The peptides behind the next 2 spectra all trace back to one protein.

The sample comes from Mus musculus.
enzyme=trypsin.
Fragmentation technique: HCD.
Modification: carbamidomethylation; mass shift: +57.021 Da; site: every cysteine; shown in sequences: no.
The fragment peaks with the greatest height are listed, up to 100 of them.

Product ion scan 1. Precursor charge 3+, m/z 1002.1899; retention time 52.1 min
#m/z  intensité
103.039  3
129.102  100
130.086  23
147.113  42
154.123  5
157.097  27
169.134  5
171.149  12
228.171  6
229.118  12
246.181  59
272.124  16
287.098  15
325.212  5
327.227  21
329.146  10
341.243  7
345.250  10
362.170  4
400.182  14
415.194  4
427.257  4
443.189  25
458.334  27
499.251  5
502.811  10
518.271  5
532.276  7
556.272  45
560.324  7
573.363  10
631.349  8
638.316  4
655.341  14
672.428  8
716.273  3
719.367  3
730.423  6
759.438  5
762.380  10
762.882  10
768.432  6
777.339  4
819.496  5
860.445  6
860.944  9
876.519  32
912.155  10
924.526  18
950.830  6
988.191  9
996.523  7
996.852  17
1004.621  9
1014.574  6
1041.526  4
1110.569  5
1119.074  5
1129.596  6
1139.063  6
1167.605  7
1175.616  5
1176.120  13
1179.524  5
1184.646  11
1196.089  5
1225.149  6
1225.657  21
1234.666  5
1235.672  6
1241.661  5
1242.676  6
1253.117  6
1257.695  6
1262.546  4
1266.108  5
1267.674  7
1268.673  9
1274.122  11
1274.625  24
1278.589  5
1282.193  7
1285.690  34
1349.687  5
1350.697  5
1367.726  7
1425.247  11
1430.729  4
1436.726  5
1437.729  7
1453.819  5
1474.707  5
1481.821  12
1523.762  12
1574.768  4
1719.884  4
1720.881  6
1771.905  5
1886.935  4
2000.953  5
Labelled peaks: 129.102 is a1, 130.086 is y1-NH3, 147.113 is y1, 157.097 is b1, 228.171 is y2-H2O, 229.118 is int DL, 246.181 is y2, 272.124 is b2, 287.098 is int DGN, 329.146 is b3, 345.250 is y3, 362.170 is int PYT, 400.182 is int DGNL, 415.194 is a4, 427.257 is int VDLV, 443.189 is b4, 458.334 is y4, 502.811 is y9 2+, 518.271 is int RPYT, 556.272 is b5, 560.324 is y10 2+, 573.363 is y5, 638.316 is b6-NH3, 655.341 is b6, 672.428 is y6, 762.380 is y14 2+, 762.882 is y14 2+ 13C, 768.432 is b7, 819.496 is y7, 860.445 is y16 2+, 860.944 is y16 2+ 13C, 876.519 is y8, 924.526 is b8, 996.523 is p-NH3 3+, 996.852 is p-NH3 3+ 13C, 1004.621 is y9, 1110.569 is y20-NH3 2+, 1119.074 is y20 2+, 1167.605 is b10-NH3, 1175.616 is y21 2+, 1176.120 is y21 2+ 13C, 1184.646 is b10, 1225.149 is y22 2+, 1234.666 is y11, 1235.672 is y11 13C, 1257.695 is a11, 1267.674 is b11-H2O, 1268.673 is b11-NH3, 1274.122 is b23 2+, 1274.625 is b23 2+ 13C, 1285.690 is b11, 1349.687 is y12, 1350.697 is y12 13C, 1436.726 is y13, 1437.729 is y13 13C, 1453.819 is a13, 1481.821 is b13, 1523.762 is y14, 1719.884 is y16, 1720.881 is y16 13C, 2000.953 is b18
Proposed peptides: {"(carb)-IDGNLVIRPYTPVSSDDDKGFVDLVVK": 0.90}

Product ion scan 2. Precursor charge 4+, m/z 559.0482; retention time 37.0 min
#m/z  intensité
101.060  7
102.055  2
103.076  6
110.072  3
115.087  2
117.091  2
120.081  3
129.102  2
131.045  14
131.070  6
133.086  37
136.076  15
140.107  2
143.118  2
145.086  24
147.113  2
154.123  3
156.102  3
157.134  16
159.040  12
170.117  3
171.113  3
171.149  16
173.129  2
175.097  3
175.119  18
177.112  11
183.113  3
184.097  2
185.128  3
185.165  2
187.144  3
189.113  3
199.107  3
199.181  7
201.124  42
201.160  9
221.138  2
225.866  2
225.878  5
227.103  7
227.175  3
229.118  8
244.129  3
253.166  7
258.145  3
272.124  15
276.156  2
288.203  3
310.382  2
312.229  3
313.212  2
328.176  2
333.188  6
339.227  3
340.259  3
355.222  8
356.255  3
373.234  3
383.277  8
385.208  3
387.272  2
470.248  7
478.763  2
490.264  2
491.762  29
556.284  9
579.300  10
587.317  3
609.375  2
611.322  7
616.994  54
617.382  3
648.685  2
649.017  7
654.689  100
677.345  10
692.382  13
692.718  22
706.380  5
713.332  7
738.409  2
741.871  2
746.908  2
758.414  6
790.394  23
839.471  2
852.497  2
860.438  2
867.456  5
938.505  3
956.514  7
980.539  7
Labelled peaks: 102.055 is imm E, 110.072 is imm H, 131.045 is a1, 159.040 is b1, 175.119 is y1, 199.107 is int PE-CO, 199.181 is int IL-CO, 227.103 is int PE, 227.175 is int IL, 244.129 is a2, 272.124 is b2, 328.176 is y8 3+, 333.188 is y3, 340.259 is int ILL, 383.277 is int LLR, 385.208 is b3, 470.248 is y4, 491.762 is y8 2+, 556.284 is y9 2+, 579.300 is y14 3+, 616.994 is y15 3+, 654.689 is y16 3+, 677.345 is y11 2+, 692.382 is y17 3+, 692.718 is y17 3+ 13C, 713.332 is y6, 741.871 is y12 2+, 790.394 is y13 2+
Proposed peptides: {"(carb)-DILLRPELEELRNEHSAR": 0.85}

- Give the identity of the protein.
  NADH-cytochrome b5 reductase 3 (Cyb5r3, Q9DCN2).

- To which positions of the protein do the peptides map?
  IDGNLVIRPYTPVSSDDDKGFVDLVVK (85-111), DILLRPELEELRNEHSAR (215-232).

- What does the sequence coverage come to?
  Residues covered: 45; residues in the protein: 301; coverage: 15%.